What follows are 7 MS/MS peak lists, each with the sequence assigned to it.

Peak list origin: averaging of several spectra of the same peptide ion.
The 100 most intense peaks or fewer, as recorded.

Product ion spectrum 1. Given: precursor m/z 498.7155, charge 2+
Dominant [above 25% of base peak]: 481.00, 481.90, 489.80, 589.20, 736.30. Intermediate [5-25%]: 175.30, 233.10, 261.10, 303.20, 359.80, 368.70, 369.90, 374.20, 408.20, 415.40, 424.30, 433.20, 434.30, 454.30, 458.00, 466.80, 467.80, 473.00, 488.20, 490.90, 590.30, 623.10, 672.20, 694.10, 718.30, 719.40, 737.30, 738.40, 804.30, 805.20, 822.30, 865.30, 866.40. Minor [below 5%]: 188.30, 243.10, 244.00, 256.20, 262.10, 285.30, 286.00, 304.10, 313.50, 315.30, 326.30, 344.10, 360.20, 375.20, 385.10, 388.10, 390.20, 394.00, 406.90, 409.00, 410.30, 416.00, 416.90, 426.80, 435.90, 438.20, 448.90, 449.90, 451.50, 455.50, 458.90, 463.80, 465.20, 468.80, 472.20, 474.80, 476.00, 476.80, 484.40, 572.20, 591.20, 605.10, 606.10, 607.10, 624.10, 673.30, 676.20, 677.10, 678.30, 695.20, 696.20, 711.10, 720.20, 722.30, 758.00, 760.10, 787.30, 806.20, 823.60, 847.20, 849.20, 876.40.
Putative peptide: MEM(ox)TNAQR (high, 99%)
Calculated monoisotopic mass: 995.4165 Da | Explained intensity: 61% | Source protein: UPF0304 protein YfbU (yfbU, P0A8W8) | Position in protein: 1-8 | Order not shown by the fragments: none
What each peak is: y1 (175.30); a2 (233.10); b2-H2O (243.10); b2 (261.10); y2 (303.20); y6-H2O++ (359.80); y6++ (368.70); y3 (374.20); y3 13C (375.20); b3-H2O (390.20); b3 (408.20); y7-H2O++ (424.30); y7++ (433.20); y4 (488.20); precursor-H2O++ (489.80); y5 (589.20); y5 13C (590.30); b5-H2O (605.10); b5-NH3 (606.10); b5-NH3 13C (607.10); b6-H2O (676.20); y6-H2O (718.30); y6 (736.30); y6 13C (737.30); b7-H2O (804.30); b7 (822.30); y7 (865.30); y7 13C (866.40)

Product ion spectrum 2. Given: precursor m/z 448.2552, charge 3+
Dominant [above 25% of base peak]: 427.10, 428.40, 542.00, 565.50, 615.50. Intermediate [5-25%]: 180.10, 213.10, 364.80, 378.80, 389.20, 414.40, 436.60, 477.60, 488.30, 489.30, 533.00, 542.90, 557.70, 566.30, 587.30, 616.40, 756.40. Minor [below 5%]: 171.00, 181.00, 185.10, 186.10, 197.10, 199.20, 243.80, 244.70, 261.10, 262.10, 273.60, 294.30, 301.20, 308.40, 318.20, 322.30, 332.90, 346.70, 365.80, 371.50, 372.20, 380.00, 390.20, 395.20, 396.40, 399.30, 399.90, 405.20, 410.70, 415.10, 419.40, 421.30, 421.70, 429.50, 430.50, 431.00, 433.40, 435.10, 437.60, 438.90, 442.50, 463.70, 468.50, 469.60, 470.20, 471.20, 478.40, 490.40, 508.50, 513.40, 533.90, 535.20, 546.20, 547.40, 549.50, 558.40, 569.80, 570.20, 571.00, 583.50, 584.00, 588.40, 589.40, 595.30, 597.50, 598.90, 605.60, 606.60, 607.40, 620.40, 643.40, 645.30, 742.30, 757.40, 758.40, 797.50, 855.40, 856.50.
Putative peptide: LM(ox)ERPIVVANGK (high, 99%)
Calculated monoisotopic mass: 1341.7439 Da | Explained intensity: 49% | Source protein: Uncharacterized protein YfgD (yfgD, P76569) | Position in protein: 93-104 | Order not shown by the fragments: E3-R4, N10-K12
What each peak is: y5++ (244.70); b2 (261.10); y3 (318.20); b5++ (322.30); b6++ (378.80); y4 (389.20); y8++ (399.30); b7++ (428.40); y9++ or b8++ (477.60); y5 (488.30); y5 13C (489.30); y10++ (542.00); b4 (546.20); y6 (587.30); y6 13C (588.40); y11++ (615.50); b6 (756.40); b6 13C (757.40); b7 (855.40); b7 13C (856.50)

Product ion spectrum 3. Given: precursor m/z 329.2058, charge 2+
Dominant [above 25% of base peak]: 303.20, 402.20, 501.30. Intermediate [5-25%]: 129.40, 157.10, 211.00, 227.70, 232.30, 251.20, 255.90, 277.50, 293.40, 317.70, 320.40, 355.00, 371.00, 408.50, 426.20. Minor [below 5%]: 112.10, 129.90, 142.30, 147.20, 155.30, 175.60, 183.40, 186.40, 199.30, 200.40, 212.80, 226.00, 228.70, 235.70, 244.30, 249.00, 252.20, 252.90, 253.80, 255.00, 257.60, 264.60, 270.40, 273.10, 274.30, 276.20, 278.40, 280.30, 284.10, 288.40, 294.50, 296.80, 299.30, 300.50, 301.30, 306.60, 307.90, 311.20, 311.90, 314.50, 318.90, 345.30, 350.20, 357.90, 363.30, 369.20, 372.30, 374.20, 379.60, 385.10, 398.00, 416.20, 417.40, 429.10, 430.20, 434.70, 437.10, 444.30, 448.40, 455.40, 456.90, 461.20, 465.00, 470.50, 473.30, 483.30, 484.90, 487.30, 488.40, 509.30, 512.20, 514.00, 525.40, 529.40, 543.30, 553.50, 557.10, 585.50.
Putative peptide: GVVVAGR (high, 99%)
Calculated monoisotopic mass: 656.3970 Da | Explained intensity: 61% | Source protein: 2-succinyl-5-enolpyruvyl-6-hydroxy-3-cyclohexene-1-carboxylate synthase (menD, P17109) | Position in protein: 222-228 | Order not shown by the fragments: G1-V2, G6-R7
What each peak is: b2 (157.10); y2 (232.30); y5++ (251.20); y3 (303.20); precursor-H2O++ (320.40); y4 (402.20); b5 (426.20); y5 (501.30)

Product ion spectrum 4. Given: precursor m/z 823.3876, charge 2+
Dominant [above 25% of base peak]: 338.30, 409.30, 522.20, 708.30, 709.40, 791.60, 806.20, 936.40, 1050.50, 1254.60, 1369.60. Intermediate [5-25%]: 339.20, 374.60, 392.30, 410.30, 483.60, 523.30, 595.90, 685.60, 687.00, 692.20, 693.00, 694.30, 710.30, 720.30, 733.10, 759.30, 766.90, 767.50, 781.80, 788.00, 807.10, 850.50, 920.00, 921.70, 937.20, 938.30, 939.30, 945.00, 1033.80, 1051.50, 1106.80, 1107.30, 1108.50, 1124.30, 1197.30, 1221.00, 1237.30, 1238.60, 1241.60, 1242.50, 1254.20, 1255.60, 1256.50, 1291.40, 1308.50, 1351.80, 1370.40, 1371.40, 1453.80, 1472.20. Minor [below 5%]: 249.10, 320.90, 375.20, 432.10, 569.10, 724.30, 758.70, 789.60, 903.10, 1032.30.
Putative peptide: LYDGM(ox)NLDWLAYR (high, 99%)
Calculated monoisotopic mass: 1644.7606 Da | Explained intensity: 63% | Source protein: Tryptophanase (tnaA, P0A853) | Position in protein: 322-334 | Order not shown by the fragments: L7-D8, Y12-R13
What each peak is: a2 (249.10); y2 (338.30); y3 (409.30); y3 13C (410.30); b4-NH3 (432.10); y4 (522.20); y4 13C (523.30); y11++ (685.60); b6-H2O (692.20); y5 (708.30); y5 13C (709.40); y12++ (766.90); b7-NH3 or y6-NH3 (806.20); y7 (936.40); b8 (938.30); b8 13C (939.30); y8-H2O (1032.30); y8 (1050.50); y8 13C (1051.50); b9-NH3 (1107.30); b9 (1124.30); y9 (1197.30); b10 (1237.30); y10 (1254.60); y10 13C (1255.60); b11-NH3 (1291.40); b11 (1308.50); y11 (1369.60); y11 13C (1370.40)

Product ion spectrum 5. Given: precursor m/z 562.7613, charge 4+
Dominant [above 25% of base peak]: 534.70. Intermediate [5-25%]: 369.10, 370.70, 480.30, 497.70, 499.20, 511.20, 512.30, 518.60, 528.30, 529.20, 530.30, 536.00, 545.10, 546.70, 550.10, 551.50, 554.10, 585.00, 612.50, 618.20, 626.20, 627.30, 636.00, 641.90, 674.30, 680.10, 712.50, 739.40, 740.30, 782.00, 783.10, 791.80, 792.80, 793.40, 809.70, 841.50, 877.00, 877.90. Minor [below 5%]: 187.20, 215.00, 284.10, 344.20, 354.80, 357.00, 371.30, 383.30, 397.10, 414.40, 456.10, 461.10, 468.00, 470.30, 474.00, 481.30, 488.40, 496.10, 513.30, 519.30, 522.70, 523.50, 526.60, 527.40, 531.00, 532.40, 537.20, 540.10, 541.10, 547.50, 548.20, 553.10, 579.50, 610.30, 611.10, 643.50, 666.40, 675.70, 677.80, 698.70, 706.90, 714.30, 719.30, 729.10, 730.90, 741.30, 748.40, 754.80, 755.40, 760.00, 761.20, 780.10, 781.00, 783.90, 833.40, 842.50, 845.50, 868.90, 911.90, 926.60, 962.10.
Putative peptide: LPDAVAVSM(ox)EDHINPNC(cam)HGR (high, 99%)
Calculated monoisotopic mass: 2247.0161 Da | Explained intensity: 22% | Source protein: UDP-N-acetylmuramoyl-L-alanyl-D-glutamate--2,6-diaminopimelate ligase (murE, P22188) | Position in protein: 253-272 | Order not shown by the fragments: D3-V5, S8-N14, P15-R20
What each peak is: y4-H2O (511.20); y13+++ (528.30); y15+++ (585.00); y5-NH3 (626.20); b7 (666.40); y18+++ (680.10); y19+++ (712.50); y6 (740.30); y6 13C (741.30); y13++ (791.80); y14++ (841.50); y15++ (877.00)

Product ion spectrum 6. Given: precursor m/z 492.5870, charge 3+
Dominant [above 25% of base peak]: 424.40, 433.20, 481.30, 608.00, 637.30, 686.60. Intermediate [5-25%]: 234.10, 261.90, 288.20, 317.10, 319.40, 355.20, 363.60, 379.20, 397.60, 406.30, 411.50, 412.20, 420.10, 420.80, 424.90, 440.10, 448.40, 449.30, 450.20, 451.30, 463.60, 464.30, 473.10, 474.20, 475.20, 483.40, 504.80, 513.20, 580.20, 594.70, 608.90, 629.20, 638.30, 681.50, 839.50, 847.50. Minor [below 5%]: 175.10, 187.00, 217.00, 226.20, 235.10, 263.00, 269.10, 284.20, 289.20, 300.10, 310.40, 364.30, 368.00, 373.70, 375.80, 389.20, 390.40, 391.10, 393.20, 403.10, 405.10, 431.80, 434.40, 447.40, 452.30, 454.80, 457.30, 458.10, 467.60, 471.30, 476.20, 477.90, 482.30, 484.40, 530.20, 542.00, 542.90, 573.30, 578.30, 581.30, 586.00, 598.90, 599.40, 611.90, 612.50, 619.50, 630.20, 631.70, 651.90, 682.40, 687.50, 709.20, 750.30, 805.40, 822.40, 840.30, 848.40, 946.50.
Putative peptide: NFMHVPLGEYIR (high, 99%)
Calculated monoisotopic mass: 1474.7391 Da | Explained intensity: 50% | Source protein: Putative HTH-type transcriptional regulator YkgA (ykgA, P77601) | Position in protein: 55-66 | Order not shown by the fragments: none
What each peak is: y1 (175.10); a2 (234.10); b2 (261.90); y2 (288.20); y5++ (319.40); b3 (393.20); b7++ (420.10); y7++ (424.40); y3-H2O (433.20); y3-H2O 13C (434.40); y3 (451.30); y3 13C (452.30); y8++ (474.20); b9++ or b4-NH3 (513.20); b4 (530.20); y4 (580.20); y10++ (608.00); b5 (629.20); b5 13C (630.20); y5 (637.30); y5 13C (638.30); y11++ (681.50); y6 (750.30); b7 (839.50); y7 (847.50); y7 13C (848.40); y8 (946.50)

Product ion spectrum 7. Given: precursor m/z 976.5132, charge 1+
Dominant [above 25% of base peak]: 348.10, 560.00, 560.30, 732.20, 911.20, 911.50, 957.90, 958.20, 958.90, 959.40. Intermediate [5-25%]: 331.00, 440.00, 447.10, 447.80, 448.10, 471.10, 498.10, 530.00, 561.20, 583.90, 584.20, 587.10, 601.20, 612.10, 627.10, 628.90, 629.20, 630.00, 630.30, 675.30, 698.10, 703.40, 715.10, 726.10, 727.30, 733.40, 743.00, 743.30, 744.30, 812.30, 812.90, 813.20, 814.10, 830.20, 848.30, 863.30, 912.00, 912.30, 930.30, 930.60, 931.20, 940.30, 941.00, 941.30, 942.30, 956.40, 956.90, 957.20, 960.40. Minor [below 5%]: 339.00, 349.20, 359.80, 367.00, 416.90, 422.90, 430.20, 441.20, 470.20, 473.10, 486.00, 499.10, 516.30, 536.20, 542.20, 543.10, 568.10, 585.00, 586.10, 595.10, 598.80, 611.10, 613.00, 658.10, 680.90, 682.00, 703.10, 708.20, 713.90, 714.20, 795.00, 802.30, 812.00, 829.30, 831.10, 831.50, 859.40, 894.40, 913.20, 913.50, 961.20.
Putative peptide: LMGDLVNSK (high, 99%)
Calculated monoisotopic mass: 975.5059 Da | Explained intensity: 33% | Source protein: Divalent metal cation transporter MntH (mntH, P0A769) | Position in protein: 376-384 | Order not shown by the fragments: L1-M2, G3-D4
What each peak is: y3 (348.10); y4 (447.10); y5 (560.30); y5 13C (561.20); b6 (629.20); y7 (732.20); b7 (743.30); b8 (830.20); b8 13C (831.10); precursor-H2O (958.20); precursor-NH3 (959.40)

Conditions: The sample under study is from Escherichia coli. Precursor fragmentation: CID. Fragment tolerance: 0.5 m/z.